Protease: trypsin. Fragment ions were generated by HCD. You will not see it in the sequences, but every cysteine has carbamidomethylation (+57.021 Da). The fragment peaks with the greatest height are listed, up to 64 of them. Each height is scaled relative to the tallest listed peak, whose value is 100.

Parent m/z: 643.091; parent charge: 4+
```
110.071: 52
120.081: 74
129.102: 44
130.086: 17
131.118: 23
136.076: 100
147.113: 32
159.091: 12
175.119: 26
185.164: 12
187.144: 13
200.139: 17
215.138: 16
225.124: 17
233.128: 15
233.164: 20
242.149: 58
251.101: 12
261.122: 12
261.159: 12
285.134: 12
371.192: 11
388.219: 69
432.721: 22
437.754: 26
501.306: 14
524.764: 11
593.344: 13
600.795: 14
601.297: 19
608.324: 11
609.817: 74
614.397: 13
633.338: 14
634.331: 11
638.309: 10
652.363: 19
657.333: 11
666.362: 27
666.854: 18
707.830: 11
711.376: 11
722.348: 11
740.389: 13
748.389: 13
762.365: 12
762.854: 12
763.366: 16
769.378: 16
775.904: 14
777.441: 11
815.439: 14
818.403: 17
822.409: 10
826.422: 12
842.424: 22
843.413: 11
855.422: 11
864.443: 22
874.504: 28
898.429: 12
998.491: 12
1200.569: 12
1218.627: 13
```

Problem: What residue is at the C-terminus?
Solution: Lysine (K).

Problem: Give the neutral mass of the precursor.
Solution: Mass (neutral) 2568.335 Da, computed as (m/z − 1.00728) × 4.

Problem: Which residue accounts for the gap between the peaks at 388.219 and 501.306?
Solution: Gap: 113.087 | Match: leucine or isoleucine (L/I) | Residue mass: 113.084

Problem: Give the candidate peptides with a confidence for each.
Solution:
* HFILTHDPSLGIYNSPYIIPGSK | confident

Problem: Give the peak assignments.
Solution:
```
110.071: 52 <imm(H)>
120.081: 74 <imm(F)>
129.102: 44 <y1-18>
130.086: 17 <y1-17>
131.118: 23 <n/a>
136.076: 100 <imm(Y)>
147.113: 32 <y1>
159.091: 12 <n/a>
175.119: 26 <n/a>
185.164: 12 <n/a>
187.144: 13 <internal-LT-28>
200.139: 17 <n/a>
215.138: 16 <internal-LT>
225.124: 17 <n/a>
233.128: 15 <internal-PY-28>
233.164: 20 <internal-FI-28>
242.149: 58 <y5-18(2+)>
251.101: 12 <n/a>
261.122: 12 <internal-PY>
261.159: 12 <internal-FI>
285.134: 12 <b2>
371.192: 11 <y4-17>
388.219: 69 <y4>
432.721: 22 <b7(2+)>
437.754: 26 <y8(2+)>
501.306: 14 <y5>
524.764: 11 <b9(2+)>
593.344: 13 <n/a>
600.795: 14 <n/a>
601.297: 19 <n/a>
608.324: 11 <n/a>
609.817: 74 <b11(2+)>
614.397: 13 <n/a>
633.338: 14 <n/a>
634.331: 11 <n/a>
638.309: 10 <n/a>
652.363: 19 <n/a>
657.333: 11 <n/a>
666.362: 27 <b12(2+)>
666.854: 18 <n/a>
707.830: 11 <n/a>
711.376: 11 <n/a>
722.348: 11 <n/a>
740.389: 13 <n/a>
748.389: 13 <n/a>
762.365: 12 <n/a>
762.854: 12 <n/a>
763.366: 16 <n/a>
769.378: 16 <n/a>
775.904: 14 <n/a>
777.441: 11 <y7>
815.439: 14 <n/a>
818.403: 17 <n/a>
822.409: 10 <n/a>
826.422: 12 <n/a>
842.424: 22 <n/a>
843.413: 11 <n/a>
855.422: 11 <n/a>
864.443: 22 <b7>
874.504: 28 <y8>
898.429: 12 <n/a>
998.491: 12 <n/a>
1200.569: 12 <n/a>
1218.627: 13 <b11>
```